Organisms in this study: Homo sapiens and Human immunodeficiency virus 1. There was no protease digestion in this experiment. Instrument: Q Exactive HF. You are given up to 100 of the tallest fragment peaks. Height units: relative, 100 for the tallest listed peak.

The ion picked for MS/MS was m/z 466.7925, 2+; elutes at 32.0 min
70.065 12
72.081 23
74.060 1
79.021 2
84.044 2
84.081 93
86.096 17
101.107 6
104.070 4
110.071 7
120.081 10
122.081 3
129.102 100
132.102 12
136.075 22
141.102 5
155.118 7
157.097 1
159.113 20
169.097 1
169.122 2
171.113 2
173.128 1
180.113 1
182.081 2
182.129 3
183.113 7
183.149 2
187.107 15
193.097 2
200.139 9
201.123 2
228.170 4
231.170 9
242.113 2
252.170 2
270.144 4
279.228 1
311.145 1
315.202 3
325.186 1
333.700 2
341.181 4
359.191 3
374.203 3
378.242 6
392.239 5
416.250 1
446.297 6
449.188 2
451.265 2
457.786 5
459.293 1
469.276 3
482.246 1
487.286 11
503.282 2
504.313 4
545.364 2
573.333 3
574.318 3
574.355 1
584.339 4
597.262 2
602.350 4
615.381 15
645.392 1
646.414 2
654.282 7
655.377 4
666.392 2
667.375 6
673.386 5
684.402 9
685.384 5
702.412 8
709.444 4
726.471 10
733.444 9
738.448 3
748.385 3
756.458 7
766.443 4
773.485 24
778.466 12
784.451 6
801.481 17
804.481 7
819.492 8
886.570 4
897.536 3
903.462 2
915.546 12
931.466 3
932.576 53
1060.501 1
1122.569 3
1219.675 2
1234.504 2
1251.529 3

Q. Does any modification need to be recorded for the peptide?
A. Modifications to report: none.

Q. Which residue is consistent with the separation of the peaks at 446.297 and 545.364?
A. Taking the difference yields 99.067, in agreement with valine (V), residue mass 99.068.

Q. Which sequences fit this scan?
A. KASTVKSVL
Conf.: confident, 99%

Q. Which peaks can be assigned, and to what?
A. imm. K-17 (84.081), parent (932.576), a8 (773.485), imm. V (72.081), imm. L/I (86.096), b8 (801.481), b6 (615.381), y1 (132.102), b5 (487.286), b2 (200.139), y2 (231.170), y7 (733.444), b7-18 (684.402), b7 (702.412), y8 (804.481), b2-17 (183.113), y4 (446.297), b8-17 (784.451), a1 (101.107), b8-18^2 (392.239), parent-18^2 (457.786), b7-17 (685.384), b3-17 (270.144), int. VKS (315.202), int. ASTV (359.191), b5-18 (469.276), b2-18 (182.129), y5 (545.364), y6 (646.414), int. STVK (416.250), imm. T (74.060), a5 (459.293)

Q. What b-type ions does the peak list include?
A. b2, b5, b6, b7 and b8.